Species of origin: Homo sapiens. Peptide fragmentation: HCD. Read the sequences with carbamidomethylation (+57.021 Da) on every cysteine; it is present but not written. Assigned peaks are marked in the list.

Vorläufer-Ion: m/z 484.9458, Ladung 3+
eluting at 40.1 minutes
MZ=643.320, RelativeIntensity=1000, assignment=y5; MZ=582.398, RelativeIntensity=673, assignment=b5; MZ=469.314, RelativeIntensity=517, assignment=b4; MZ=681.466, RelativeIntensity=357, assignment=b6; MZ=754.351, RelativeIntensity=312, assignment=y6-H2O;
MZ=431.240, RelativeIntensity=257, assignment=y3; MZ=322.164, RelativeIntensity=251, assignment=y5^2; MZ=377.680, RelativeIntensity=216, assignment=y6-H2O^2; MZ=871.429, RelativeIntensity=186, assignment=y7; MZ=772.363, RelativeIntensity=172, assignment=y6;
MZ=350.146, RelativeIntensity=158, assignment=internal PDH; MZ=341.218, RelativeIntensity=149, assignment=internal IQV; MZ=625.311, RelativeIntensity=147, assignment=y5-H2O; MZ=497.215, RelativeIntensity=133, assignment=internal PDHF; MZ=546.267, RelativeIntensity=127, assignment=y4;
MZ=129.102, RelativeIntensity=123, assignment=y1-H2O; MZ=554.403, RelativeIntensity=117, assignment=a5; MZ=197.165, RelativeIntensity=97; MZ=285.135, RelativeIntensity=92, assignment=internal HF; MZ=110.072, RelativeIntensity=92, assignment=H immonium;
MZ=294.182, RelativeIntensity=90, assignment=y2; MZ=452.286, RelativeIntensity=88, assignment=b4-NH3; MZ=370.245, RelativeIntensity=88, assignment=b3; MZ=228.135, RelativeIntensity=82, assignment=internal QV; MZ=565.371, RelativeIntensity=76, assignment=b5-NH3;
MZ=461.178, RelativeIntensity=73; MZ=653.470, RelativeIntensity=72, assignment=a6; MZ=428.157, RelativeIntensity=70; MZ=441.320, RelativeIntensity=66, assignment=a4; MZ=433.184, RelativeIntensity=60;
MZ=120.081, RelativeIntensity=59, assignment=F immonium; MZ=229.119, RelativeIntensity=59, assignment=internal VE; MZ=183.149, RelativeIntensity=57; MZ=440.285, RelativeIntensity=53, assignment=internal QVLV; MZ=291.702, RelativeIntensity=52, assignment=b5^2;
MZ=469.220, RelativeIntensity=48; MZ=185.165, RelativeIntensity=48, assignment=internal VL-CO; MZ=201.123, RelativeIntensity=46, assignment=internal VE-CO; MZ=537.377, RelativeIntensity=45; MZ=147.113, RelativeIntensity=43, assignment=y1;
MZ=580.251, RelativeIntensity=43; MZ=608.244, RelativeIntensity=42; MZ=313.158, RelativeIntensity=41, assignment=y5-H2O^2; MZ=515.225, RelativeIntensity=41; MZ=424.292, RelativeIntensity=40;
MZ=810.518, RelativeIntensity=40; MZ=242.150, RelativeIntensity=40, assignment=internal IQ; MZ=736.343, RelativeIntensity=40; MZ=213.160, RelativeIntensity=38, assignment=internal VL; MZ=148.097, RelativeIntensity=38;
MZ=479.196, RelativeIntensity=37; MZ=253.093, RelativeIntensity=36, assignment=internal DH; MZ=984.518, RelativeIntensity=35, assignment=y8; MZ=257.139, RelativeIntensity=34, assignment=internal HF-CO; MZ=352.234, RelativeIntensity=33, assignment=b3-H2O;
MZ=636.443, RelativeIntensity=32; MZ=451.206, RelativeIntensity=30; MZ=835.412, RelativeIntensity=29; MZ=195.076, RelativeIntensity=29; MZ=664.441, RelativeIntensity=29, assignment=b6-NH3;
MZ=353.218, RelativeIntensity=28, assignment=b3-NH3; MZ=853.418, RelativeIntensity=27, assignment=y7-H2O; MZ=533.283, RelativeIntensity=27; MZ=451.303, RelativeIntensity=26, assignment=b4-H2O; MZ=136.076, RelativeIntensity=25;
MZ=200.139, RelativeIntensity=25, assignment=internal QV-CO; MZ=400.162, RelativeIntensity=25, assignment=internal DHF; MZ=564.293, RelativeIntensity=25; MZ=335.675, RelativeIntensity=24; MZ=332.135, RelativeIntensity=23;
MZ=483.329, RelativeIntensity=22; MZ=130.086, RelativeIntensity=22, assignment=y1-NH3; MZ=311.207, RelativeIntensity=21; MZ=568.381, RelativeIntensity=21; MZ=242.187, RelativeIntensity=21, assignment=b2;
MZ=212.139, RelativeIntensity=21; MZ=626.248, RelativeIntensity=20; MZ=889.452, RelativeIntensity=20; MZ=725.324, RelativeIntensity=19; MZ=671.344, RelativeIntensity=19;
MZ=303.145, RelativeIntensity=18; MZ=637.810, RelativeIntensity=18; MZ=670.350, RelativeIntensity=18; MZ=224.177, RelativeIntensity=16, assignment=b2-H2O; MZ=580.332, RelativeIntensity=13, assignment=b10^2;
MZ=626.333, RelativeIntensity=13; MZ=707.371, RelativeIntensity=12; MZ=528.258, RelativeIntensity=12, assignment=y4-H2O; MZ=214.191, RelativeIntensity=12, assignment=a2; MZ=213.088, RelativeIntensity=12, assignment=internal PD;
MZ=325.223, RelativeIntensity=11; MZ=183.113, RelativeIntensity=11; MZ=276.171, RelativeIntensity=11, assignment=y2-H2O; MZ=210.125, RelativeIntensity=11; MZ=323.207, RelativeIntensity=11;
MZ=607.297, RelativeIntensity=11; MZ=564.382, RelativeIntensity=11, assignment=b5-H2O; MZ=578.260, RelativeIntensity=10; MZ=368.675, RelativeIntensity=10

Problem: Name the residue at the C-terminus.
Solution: Lysine (K).

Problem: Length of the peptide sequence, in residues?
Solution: The peptide has 12 residues.

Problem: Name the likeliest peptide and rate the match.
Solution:
- KIQVLVEPDHFK, probability 0.99

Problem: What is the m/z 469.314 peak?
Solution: The peak at m/z 469.314 belongs to b4, i.e. the first 4 residues (KIQV), charge 1+.